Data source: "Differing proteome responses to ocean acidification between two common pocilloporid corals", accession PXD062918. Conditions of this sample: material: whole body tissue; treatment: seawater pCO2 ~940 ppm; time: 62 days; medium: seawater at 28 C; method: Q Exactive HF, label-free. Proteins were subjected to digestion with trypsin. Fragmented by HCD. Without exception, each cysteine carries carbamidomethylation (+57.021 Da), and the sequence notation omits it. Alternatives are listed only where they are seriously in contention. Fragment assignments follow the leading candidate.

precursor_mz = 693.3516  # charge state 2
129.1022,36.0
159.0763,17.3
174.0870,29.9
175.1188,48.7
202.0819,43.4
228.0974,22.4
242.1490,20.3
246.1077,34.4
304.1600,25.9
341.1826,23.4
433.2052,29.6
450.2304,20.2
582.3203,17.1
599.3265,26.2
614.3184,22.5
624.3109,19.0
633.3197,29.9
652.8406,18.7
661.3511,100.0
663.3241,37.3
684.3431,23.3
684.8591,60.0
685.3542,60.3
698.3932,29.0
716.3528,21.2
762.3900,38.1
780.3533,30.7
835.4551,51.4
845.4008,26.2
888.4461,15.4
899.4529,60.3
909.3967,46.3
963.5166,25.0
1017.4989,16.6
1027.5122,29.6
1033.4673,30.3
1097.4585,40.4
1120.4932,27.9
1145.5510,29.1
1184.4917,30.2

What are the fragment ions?
175.1188 is y1, 663.3241 is y5, 762.3900 is y6, 899.4529 is y7, 450.2304 is y7^2+, 1027.5122 is y8, 614.3184 is y10^2+, 159.0763 is b2, 246.1077 is b3, 624.3109 is b6, 599.3265 is y5-CH4SO, 698.3932 is y6-CH4SO, 835.4551 is y7-CH4SO, 963.5166 is y8-CH4SO, 582.3203 is y10-CH4SO^2+, 228.0974 is b3-H2O, 341.1826 is b4-H2O, 661.3511 is parent-CH4SO^2+, 684.3431 is parent-H2O^2+

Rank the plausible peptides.
#1 SASLQHVNNM[Oxidation]LR	near certain, 99%
Probably co-isolated: NSSGM[Oxidation]EMTVEER (2+, m/z 693.29): 202.0819 is b2, 304.1600 is y2, 433.2052 is y3, 633.3197 is y5, 1097.4585 is y9, 1184.4917 is y10